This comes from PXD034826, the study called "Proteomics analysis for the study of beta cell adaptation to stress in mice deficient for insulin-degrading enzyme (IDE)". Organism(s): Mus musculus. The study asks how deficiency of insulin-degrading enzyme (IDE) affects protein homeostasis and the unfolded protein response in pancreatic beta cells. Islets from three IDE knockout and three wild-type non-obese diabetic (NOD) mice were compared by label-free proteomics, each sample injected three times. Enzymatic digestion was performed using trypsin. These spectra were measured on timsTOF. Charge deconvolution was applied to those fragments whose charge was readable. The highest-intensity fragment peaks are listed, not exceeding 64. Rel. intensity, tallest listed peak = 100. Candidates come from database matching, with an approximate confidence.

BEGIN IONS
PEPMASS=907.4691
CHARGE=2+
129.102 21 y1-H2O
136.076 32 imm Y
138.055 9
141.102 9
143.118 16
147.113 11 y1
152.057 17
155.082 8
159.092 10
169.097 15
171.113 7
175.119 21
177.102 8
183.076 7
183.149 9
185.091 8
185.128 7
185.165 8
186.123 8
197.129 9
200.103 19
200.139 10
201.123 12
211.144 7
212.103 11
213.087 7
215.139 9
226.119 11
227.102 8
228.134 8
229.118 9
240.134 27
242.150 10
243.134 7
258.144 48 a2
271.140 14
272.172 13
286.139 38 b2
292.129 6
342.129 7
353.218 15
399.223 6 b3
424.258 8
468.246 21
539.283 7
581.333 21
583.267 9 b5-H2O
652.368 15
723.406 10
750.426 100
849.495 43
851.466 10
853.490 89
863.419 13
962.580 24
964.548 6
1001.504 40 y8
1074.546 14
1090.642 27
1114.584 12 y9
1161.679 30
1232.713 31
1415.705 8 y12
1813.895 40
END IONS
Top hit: D[Carbamidomethyl]LLDSVLPHLYNETK
Match probability: 0.20
Other contenders: [Carbamidomethyl]-DLLDSVLPHLYNETK (prob. 0.15)